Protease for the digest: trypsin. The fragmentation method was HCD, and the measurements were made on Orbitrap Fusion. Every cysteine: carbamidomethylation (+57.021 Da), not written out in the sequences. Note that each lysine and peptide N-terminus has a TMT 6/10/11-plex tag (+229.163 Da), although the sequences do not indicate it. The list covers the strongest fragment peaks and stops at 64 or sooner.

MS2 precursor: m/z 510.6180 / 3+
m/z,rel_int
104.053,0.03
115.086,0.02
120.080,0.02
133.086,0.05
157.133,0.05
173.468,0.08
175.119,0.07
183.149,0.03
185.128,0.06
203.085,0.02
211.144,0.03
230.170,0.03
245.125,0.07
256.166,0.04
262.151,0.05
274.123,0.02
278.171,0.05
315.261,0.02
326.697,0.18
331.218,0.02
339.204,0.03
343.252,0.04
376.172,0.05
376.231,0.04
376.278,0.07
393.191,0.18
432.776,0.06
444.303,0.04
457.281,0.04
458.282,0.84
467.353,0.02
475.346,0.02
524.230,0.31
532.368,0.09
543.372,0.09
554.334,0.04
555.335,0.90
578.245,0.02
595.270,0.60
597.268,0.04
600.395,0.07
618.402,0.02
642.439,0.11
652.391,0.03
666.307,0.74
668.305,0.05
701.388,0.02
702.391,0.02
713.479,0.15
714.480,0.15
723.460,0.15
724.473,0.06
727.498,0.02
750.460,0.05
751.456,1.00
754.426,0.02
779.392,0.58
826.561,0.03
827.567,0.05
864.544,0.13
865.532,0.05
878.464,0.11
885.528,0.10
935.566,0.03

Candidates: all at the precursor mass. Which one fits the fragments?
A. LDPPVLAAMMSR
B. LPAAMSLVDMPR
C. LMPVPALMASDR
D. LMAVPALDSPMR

Option: A; peptide: LDPPVLAAMMSR.

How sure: 99%
Identified fragments:
  751.46 b5
  555.34 b3
  458.28 b2
  666.31 y6
  595.27 y5
  779.39 y7
  524.23 y4
  393.19 y3
  723.46 a5
  864.54 b6
  878.46 y8
  175.12 y1
  245.13 y2-NH3
  185.13 internal LA
  262.15 y2
  157.13 internal LA-CO
  376.17 y3-NH3
  343.25 b1
  256.17 internal LAA
  935.57 b7
  230.17 tag ion
  652.39 b4
  104.05 Imm-M
  274.12 internal AAM
  315.26 a1
  578.25 y5-NH3
  203.09 internal AM